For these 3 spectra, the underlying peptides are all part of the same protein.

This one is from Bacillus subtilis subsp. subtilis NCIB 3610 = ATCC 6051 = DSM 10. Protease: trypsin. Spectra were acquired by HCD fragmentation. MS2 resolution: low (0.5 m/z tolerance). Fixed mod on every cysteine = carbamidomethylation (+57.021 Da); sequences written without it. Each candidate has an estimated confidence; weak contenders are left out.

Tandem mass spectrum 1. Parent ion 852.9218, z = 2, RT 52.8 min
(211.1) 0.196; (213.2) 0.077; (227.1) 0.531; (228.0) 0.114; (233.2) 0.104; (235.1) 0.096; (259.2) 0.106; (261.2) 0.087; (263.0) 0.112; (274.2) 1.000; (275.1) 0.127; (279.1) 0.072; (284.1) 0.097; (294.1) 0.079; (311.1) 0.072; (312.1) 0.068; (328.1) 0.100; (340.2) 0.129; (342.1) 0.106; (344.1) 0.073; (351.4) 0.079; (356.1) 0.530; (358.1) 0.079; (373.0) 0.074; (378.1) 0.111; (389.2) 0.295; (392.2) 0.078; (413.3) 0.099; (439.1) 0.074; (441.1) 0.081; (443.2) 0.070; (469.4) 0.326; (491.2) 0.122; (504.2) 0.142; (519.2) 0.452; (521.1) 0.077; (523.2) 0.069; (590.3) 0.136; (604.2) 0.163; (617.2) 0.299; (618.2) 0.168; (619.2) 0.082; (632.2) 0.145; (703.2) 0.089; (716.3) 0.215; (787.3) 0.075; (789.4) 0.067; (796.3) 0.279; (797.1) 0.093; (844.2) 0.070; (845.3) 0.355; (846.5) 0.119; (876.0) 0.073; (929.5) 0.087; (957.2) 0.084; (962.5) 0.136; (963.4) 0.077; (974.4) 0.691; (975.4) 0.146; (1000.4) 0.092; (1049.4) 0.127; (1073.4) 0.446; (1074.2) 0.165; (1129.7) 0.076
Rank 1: IPEEYVEEVIDDVR (confidence 0.99)
Annotation:
  211.1 b2
  274.2 y2
  340.2 b3
  389.2 y3
  504.2 y4
  604.2 a5
  617.2 y5
  632.2 b5
  716.3 y6
  787.3 y13-H2O++
  796.3 y13++
  845.3 y7
  846.5 y7 13C
  974.4 y8
  975.4 y8 13C
  1073.4 y9
  1074.2 y9 13C

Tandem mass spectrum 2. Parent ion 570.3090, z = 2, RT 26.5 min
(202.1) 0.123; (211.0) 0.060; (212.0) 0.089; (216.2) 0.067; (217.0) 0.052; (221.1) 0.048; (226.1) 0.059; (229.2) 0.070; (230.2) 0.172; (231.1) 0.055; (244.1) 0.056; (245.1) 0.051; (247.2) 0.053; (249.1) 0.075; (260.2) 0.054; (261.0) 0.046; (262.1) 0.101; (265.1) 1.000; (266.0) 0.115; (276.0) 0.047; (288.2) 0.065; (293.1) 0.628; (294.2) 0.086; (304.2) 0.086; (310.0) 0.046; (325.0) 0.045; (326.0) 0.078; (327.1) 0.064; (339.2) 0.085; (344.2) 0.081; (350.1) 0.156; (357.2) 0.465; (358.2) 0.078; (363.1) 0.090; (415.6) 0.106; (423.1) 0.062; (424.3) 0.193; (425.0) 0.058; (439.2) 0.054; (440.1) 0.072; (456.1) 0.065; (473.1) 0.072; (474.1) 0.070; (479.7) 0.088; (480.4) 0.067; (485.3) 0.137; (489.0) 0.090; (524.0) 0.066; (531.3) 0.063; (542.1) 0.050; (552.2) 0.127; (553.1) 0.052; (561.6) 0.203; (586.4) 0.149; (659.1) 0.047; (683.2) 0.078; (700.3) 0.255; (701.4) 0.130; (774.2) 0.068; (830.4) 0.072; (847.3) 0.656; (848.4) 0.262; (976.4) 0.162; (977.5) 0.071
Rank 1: YEFNTKPIK (confidence 0.99)
Annotation:
  260.2 y2
  265.1 a2
  293.1 b2
  339.2 y3-H2O
  357.2 y3
  358.2 y3 13C
  424.3 y7++
  440.1 b3
  479.7 y8-H2O++
  485.3 y4
  586.4 y5
  700.3 y6
  701.4 y6 13C
  830.4 y7-NH3
  847.3 y7
  848.4 y7 13C
  976.4 y8 or b8-NH3

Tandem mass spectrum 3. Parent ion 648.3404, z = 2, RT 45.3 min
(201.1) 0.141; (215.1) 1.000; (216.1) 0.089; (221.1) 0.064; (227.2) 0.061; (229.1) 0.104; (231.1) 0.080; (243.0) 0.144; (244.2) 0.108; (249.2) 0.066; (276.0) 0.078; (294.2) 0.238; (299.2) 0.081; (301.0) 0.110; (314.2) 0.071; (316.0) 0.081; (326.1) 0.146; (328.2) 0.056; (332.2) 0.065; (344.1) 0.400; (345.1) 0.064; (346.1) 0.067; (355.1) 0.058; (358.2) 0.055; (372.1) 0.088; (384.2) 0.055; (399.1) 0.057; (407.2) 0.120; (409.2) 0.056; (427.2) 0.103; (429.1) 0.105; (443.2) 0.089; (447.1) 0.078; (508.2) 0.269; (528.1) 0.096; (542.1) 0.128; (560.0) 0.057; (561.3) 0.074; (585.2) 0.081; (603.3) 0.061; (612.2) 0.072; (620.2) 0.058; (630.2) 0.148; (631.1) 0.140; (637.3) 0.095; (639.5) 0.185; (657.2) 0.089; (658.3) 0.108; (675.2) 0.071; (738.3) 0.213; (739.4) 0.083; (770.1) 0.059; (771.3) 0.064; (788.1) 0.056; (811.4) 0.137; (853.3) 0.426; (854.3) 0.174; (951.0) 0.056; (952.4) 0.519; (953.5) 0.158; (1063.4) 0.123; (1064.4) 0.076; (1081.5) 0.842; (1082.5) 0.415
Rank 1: TLEVDTETLFK (confidence 0.99)
Annotation:
  215.1 b2
  294.2 y2
  316.0 a3
  326.1 b3-H2O
  344.1 b3
  407.2 y3
  427.2 y7++
  443.2 b4
  508.2 y4
  620.2 y5-NH3
  637.3 y5
  639.5 precursor-H2O++
  738.3 y6
  739.4 y6 13C
  771.3 b7-NH3
  853.3 y7
  854.3 y7 13C
  952.4 y8
  953.5 y8 13C
  1081.5 y9
  1082.5 y9 13C

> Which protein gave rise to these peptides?
Uncharacterized protein (zpdR, S5DTQ0).

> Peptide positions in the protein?
TLEVDTETLFK (41-51), YEFNTKPIK (52-60), IPEEYVEEVIDDVR (69-82).

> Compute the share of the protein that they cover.
The sequence coverage is 34 of 121 residues, equal to 28%.